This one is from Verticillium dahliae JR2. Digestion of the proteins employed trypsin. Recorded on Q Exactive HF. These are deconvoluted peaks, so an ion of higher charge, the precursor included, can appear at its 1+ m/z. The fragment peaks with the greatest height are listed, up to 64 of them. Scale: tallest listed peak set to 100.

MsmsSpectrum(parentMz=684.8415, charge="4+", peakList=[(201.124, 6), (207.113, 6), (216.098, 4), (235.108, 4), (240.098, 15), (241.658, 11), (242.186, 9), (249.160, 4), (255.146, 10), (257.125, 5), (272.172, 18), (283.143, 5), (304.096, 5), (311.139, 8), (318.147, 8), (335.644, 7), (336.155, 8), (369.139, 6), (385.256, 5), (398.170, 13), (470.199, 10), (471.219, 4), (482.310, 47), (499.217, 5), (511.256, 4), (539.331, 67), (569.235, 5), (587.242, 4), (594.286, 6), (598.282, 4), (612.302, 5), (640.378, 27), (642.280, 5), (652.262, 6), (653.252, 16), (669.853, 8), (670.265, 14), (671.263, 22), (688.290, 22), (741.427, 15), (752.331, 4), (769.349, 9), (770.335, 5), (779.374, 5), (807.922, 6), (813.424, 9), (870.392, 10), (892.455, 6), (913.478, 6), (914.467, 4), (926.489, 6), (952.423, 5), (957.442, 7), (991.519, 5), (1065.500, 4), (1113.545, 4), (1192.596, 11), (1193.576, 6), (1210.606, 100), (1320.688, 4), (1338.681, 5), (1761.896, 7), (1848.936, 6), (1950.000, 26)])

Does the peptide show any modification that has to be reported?
No, nothing to report.

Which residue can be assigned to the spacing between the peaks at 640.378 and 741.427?
Taking the difference yields 101.049, in agreement with threonine (T), residue mass 101.048.

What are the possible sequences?
1. QQESNTVTSFYLKPAEGDTTGPLPR - confident, 99%

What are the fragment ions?
ion	m/z
internal TV	201.124
internal SF-CO	207.113
internal NT	216.098
internal SF	235.108
b2-NH3	240.098
y4++	241.658
internal LK	242.186
y2-NH3	255.146
b2	257.125
y2	272.172
internal FY-CO	283.143
internal FY	311.139
internal TSF-H2O	318.147
internal TSF	336.155
b3-NH3	369.139
y3	385.256
internal SFY	398.170
y4	482.310
internal TSFY	499.217
internal SFYL	511.256
y5	539.331
b5-H2O	569.235
b5	587.242
y6	640.378
y13++	669.853
b6-NH3	671.263
b6	688.290
y7	741.427
b7-H2O	769.349
b7-NH3	770.335
y15++	807.922
b8-H2O	870.392
y9	913.478
y11	1113.545
y12-H2O	1192.596
y12-NH3	1193.576
y12	1210.606
y13-H2O	1320.688
y16	1761.896
y17	1848.936
y18	1950.000

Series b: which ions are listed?
b2, b5 and b6.

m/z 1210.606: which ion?
m/z 1210.606 is labelled y12, which refers to the last 12 residues (PAEGDTTGPLPR), charge 1+.

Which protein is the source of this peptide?
nitric oxide dioxygenase (BJF96_g9975, A0A2J8EPV9), residues 194 to 218 (not unique: other genes encoding it, 1).

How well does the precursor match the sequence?
Compared with the calculated m/z (684.8423), the error amounts to -1.2 ppm.